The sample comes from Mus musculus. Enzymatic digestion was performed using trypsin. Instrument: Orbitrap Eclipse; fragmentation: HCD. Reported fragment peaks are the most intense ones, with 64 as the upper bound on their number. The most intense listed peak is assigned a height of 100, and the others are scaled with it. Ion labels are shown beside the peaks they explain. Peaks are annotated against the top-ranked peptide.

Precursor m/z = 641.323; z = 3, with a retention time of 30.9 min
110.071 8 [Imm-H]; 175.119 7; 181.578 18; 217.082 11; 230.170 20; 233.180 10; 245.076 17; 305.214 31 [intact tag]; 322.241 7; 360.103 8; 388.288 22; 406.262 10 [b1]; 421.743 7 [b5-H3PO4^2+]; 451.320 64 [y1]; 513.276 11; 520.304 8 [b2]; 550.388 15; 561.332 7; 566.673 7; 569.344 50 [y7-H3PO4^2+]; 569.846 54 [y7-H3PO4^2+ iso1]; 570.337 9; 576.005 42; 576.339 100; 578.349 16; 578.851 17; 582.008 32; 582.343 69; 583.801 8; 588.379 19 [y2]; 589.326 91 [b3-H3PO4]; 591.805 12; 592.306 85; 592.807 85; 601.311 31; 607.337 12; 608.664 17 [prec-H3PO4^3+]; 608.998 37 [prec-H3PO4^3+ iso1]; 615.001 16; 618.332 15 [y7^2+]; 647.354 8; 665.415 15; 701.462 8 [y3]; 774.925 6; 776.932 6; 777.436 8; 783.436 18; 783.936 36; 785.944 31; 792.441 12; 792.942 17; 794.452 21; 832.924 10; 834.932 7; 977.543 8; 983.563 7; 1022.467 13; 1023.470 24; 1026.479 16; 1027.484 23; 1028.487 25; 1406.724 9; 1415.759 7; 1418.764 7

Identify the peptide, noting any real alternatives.
(+304.21)-TNS(+79.97)PRNS(+79.97)IHK(+304.21)
Confidence: very high

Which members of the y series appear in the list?
y1, y2, y3 and y7.

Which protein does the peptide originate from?
Rho GTPase-activating protein 24 (Arhgap24, Q8C4V1), residues 399 to 408.

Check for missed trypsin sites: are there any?
Missed after R5; count 1.

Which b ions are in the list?
b1 and b2.